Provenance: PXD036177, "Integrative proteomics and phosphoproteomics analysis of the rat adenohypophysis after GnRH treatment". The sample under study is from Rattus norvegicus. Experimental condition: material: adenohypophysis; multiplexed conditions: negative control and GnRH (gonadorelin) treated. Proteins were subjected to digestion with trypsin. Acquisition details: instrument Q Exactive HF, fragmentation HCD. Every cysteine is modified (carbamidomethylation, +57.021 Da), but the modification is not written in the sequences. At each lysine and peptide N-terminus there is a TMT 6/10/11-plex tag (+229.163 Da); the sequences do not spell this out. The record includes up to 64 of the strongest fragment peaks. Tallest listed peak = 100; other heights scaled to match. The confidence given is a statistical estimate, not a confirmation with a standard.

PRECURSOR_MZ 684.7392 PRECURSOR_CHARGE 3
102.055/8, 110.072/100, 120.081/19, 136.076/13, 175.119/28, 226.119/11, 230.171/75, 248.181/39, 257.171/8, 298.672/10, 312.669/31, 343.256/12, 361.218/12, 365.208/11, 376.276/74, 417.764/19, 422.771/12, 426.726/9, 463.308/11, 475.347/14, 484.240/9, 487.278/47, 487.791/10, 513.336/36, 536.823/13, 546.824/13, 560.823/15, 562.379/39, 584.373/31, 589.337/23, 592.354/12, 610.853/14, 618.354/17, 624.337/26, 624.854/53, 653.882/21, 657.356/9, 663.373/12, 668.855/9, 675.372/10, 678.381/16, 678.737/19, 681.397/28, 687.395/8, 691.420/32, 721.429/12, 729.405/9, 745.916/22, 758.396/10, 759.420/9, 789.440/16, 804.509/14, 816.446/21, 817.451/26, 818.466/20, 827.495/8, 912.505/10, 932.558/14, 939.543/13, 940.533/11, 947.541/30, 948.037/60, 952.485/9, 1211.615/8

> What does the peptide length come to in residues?
Its length is 12 residues.

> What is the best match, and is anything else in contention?
KQEEFGALESVK (99%)

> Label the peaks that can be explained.
mz,ion
102.055,imm(E)
120.081,imm(F)
230.171,cleaved tag
376.276,y1+
422.771,b3++
475.347,y2+
560.823,b5++
562.379,y3+
589.337,b6++
624.854,b7++
678.737,prec-H2O+++
681.397,b8++
691.420,y4+
745.916,b9++
789.440,b10++
804.509,y5+
827.495,b3-NH3+
932.558,y7+

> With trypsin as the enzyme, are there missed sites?
1, on the C-terminal side of K1.

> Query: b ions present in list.
b3, b5, b6, b7, b8, b9 and b10.

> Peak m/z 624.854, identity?
The peak at m/z 624.854 belongs to b7++, i.e. the first 7 residues (KQEEFGA), charge 2+.

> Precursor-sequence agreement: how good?
The calculated m/z equals 684.7363; accordingly, the error equals +4.2 ppm.